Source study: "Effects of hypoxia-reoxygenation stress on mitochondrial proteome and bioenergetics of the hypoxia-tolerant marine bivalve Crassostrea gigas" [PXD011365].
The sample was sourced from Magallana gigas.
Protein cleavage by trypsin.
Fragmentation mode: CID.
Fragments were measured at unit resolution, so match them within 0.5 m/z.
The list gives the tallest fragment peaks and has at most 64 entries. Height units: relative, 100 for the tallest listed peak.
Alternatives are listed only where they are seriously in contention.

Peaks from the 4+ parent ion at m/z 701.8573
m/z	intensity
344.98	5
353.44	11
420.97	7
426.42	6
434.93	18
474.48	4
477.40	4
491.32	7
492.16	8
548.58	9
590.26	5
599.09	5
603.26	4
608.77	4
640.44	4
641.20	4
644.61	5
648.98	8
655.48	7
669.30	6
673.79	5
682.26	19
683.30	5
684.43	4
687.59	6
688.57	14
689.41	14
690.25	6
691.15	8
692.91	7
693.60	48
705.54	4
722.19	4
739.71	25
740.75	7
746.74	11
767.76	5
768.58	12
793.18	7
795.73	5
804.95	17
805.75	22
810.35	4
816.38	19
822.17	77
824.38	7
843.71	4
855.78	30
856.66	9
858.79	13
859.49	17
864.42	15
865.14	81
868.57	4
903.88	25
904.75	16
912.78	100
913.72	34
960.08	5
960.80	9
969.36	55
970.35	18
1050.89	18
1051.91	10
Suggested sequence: NVKPEHYLNTMDFLQAIRETQEK (99%)
Calculated mass: 2803.3963 Da; Precursor error: +1.3 ppm; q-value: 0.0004; Residues whose order the peaks leave open: N1-K3, P4-E5, F13-K23
Fragment ions: y11++ at 682.26 | y12++ +D at 739.71 | y13++ +M at 804.95 | y14++ +T at 855.78 | y15++ +N at 912.78 | y16++ +L at 969.36 | y17++ +Y at 1050.89 | y18+++ +H at 746.74 | y20+++ +PE at 822.17 | b6 at 705.54 | b6++ at 353.44 | b7 +Y at 868.57 | b7++ at 434.93 | b9++ +LN at 548.58